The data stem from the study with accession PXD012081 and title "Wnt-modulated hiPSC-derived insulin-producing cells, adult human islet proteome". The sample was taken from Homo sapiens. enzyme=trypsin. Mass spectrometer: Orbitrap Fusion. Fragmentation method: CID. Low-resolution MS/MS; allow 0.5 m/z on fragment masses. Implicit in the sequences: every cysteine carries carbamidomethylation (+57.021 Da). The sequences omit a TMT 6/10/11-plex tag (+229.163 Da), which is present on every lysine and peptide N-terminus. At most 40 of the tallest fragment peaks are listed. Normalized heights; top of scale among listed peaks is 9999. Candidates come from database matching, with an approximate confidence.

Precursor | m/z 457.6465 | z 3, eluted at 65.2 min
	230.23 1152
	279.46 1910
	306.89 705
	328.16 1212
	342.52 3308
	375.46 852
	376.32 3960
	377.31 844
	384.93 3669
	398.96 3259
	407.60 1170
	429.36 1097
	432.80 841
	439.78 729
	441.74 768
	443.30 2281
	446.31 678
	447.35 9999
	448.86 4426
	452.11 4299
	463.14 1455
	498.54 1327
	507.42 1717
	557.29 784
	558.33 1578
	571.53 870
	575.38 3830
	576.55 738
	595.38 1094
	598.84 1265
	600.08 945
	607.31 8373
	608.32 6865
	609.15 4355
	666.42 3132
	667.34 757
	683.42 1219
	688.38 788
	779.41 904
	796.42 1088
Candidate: RLLAIQAK (confidence 0.99)
Elemental formula: C57[13C]8H117N15[15N]2O14
Theoretical neutral mass: 1369.9175 Da
Precursor error: +0.1 ppm
Cleavages seen: 5 of 7
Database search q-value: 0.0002
Fragment assignments:
y1 376.32
y2 447.35
y3 575.38
y4 688.38
b3++ 306.89
b4 683.42
b4++ 342.52
b5 796.42
b5++ 398.96
b6++ 463.14
b7++ 498.54
y2-H2O 429.36
y3-H2O 557.29
y3-NH3 558.33
b3-NH3 595.38
y1 13C 377.31
y3 13C 576.55